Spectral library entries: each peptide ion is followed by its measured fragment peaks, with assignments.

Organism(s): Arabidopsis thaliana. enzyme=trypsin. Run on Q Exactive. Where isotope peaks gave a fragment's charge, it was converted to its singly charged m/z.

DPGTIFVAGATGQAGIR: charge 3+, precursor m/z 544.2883
120.0799 : 64 (imm(F))
123.0795 : 48
129.0650 : 55 (AG internal)
129.1015 : 116
136.0748 : 60
143.1169 : 169
147.1117 : 153
157.1324 : 407
169.1321 : 71
171.1477 : 77
173.1277 : 70
175.1178 : 146 (y1)
182.0914 : 65
183.1481 : 53
185.0906 : 74 (a2)
185.1272 : 460
185.1638 : 60
199.1428 : 47
199.1789 : 107
213.0853 : 53 (b2)
217.1361 : 139
228.1323 : 54 (VAG internal)
238.1167 : 58
242.1479 : 150 (AGI internal)
244.1638 : 312
247.1423 : 45 (FV internal)
270.7897 : 51
292.5581 : 49
318.3106 : 53
345.2218 : 377 (y3)
351.2008 : 65
352.8476 : 49
353.1429 : 100 (b4-18)
371.1534 : 94 (b4)
379.1970 : 72
383.1988 : 51
389.2531 : 57
397.1827 : 76
416.2589 : 327 (y4)
453.6922 : 57
454.7434 : 59
458.3976 : 98
514.2966 : 93
563.3167 : 64
601.3377 : 999 (y6)
628.3634 : 135
631.3036 : 410 (b6)
702.3859 : 743 (y7)
730.3709 : 406 (b7)
733.3730 : 213
773.4506 : 250
776.4404 : 62
795.3929 : 60
803.4153 : 112
812.4324 : 240 (y9-18)
830.4432 : 196 (y9)
883.4694 : 148 (y10-18)
886.4680 : 65
889.5187 : 82
901.4738 : 77 (y10)
909.9553 : 64
1018.1606 : 70
1256.7552 : 73
1312.2537 : 72
Certainty: 99%